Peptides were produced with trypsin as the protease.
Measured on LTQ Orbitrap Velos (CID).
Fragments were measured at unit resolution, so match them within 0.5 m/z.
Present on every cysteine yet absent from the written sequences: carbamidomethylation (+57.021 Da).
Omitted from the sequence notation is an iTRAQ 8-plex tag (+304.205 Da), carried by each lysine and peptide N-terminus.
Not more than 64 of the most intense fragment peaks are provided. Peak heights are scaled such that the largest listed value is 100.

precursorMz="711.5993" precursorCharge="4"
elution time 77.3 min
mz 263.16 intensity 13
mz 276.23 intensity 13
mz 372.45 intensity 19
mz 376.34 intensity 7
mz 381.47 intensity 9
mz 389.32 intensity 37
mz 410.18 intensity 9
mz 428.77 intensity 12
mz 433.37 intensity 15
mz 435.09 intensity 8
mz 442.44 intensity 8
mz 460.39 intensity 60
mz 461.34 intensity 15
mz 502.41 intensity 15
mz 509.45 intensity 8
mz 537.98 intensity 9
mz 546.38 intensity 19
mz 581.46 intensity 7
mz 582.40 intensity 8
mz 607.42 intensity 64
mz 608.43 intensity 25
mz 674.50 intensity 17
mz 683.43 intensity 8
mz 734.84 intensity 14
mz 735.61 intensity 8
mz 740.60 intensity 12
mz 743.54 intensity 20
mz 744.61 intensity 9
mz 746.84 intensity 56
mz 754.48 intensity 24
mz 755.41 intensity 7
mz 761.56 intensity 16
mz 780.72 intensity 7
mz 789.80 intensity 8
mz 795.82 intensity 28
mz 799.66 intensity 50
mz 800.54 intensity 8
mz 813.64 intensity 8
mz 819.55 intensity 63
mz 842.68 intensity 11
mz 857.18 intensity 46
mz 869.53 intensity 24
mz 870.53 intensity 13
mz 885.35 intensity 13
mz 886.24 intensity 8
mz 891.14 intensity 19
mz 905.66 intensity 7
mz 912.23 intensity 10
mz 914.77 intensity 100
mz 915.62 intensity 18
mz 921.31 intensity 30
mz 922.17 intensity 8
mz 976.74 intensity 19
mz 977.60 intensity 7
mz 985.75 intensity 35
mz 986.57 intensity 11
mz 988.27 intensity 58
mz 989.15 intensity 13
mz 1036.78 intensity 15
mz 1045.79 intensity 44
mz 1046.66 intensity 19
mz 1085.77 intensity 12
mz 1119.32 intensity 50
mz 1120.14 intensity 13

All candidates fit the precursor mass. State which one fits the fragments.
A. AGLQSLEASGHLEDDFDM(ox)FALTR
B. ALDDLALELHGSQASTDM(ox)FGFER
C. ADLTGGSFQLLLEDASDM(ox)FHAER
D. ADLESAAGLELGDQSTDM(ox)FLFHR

Option: A; peptide: AGLQSLEASGHLEDDFDM(ox)FALTR.

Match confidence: 99%
Fragment annotation: y2 at 276.23 | b1 at 376.34 | y3 at 389.32 | b2 at 433.37 | y4-18 at 442.44 | y4 at 460.39 | y4 M+1 at 461.34 | b3 at 546.38 | b9^2 at 581.46 | y5 at 607.42 | y5 M+1 at 608.43 | b4 at 674.50 | b12^2 at 734.84 | b5-18 at 743.54 | b5-18 M+1 at 744.61 | y6 at 754.48 | y6 M+1 at 755.41 | b5 at 761.56 | b13^2 at 799.66 | y13^2 at 813.64 | b14^2 at 857.18 | y7 at 869.53 | y7 M+1 at 870.53 | y15^2 at 885.35 | b15-18^2 at 905.66 | b15^2 at 914.77 | y16^2 at 921.31 | y17^2 at 985.75 | b16^2 at 988.27 | b17-18^2 at 1036.78 | b17^2 at 1045.79 | y19^2 at 1085.77 | b18^2 at 1119.32